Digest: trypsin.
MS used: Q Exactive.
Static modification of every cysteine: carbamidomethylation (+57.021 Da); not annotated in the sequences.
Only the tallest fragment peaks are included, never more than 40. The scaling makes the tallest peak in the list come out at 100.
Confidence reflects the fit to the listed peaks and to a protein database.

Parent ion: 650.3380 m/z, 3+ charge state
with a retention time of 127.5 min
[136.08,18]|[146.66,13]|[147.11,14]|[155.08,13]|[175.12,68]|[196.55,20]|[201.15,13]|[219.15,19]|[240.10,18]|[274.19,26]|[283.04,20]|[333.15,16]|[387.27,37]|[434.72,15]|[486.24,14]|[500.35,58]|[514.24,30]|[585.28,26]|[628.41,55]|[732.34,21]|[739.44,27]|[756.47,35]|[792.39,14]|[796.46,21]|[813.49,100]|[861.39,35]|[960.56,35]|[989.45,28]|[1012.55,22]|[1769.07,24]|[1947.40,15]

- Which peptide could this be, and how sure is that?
  AGTFHAFEQFGQQLLVR
Confidence: firm

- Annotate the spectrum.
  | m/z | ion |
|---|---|
| 175.12 | y1 |
| 274.19 | y2 |
| 387.27 | y3 |
| 500.35 | y4 |
| 628.41 | y5 |
| 756.47 | y6 |
| 813.49 | y7 |
| 960.56 | y8 |
| 514.24 | b5 |
| 585.28 | b6 |
| 732.34 | b7 |
| 861.39 | b8 |
| 989.45 | b9 |
| 739.44 | y6-17 |
| 796.46 | y7-17 |
| 486.24 | a5 |
| 333.15 | QFG internal |

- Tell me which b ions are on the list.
  b5, b6, b7, b8 and b9.

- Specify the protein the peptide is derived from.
  Spectrin alpha chain, non-erythrocytic 1 (SPTAN1, A0A671Y1K4), residues 1417 to 1433.

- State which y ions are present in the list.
  y1, y2, y3, y4, y5, y6, y7 and y8.